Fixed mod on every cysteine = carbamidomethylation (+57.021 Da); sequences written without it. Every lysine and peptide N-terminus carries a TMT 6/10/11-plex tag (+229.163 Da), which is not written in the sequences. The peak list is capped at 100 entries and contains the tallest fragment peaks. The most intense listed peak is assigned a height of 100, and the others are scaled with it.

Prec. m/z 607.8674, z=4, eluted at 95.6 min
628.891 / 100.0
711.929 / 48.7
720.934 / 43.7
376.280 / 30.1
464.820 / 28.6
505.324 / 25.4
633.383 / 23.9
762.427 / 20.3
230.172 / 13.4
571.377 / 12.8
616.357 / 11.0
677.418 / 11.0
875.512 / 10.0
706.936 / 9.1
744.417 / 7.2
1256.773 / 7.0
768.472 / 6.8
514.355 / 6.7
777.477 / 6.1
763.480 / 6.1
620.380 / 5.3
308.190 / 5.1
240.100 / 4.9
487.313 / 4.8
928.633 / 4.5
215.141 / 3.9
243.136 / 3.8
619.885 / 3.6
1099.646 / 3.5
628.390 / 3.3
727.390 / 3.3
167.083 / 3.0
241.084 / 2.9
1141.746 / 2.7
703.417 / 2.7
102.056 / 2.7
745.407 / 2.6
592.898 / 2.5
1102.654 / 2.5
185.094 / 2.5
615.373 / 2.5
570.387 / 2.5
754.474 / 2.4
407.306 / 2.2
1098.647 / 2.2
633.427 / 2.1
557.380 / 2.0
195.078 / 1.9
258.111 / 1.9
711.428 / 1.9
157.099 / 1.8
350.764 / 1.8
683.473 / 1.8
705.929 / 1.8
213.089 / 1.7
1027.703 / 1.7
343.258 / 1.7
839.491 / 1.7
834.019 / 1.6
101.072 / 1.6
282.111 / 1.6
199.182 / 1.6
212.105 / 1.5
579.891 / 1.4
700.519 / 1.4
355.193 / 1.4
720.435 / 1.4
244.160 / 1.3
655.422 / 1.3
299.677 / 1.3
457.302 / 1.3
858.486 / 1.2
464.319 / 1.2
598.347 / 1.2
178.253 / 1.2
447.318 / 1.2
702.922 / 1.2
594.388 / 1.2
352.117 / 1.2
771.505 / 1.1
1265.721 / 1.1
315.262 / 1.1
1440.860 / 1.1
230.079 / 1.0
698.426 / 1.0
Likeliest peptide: LKLDVNDPSILEQEK
Confidence: 0.99
Precursor error: +8.7 ppm
Matched intensity: 86%
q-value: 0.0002
Protein's organism: Desulfitobacterium hafniense
Precursor neutral mass: 2427.440 Da
Order taken from the database: none
Labelled peaks:
  101.072 Q immonium
  102.056 E immonium
  157.099 PS-CO internal
  167.083 PS-H2O internal
  185.094 PS internal
  213.089 DP internal
  215.141 LE-CO internal
  230.079 ND internal
  230.172 cleaved tag
  240.100 EQ-H2O internal
  243.136 LE internal
  244.160 y2-H2O 2+
  258.111 EQ internal
  308.190 y3-H2O 2+
  315.262 a1
  343.258 b1
  350.764 b2 2+
  376.280 y1
  407.306 b3 2+
  464.820 b4 2+
  487.313 y2-H2O
  505.324 y2
  514.355 b5 2+
  571.377 b6 2+
  615.373 y3-H2O
  616.357 y3-NH3
  619.885 b7-H2O 2+
  620.380 b7-NH3 2+
  628.891 b7 2+
  633.383 y3
  677.418 b8 2+
  700.519 b2
  711.929 b9-H2O 2+
  720.934 b9 2+
  744.417 y4-H2O
  745.407 y4-NH3
  762.427 y4
  768.472 b10-H2O 2+
  777.477 b10 2+
  834.019 b11 2+
  858.486 y5-NH3
  875.512 y5
  928.633 b4
  1027.703 b5
  1141.746 b6
  1256.773 b7
  1440.860 b9
Apparently also in the isolation window: GGLILCQEEFAK, 3+, precursor 608.35. Ions: y2 447.318, b3 457.302, b4 570.387, y3 594.388, b5 683.473

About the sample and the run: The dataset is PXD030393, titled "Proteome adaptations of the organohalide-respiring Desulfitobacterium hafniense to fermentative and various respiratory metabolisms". Biological source: Desulfitobacterium hafniense DCB-2. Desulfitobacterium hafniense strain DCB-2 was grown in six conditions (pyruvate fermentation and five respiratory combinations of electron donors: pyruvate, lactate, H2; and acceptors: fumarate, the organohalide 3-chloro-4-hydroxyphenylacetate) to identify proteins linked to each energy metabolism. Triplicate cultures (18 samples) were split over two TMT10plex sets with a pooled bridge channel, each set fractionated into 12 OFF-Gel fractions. Sample details: strain: DCB-2; material: cells; extract: OFF-Gel peptide fraction; fraction: 02. Cleaved with trypsin. Spectra were recorded on Orbitrap Fusion Lumos using HCD fragmentation.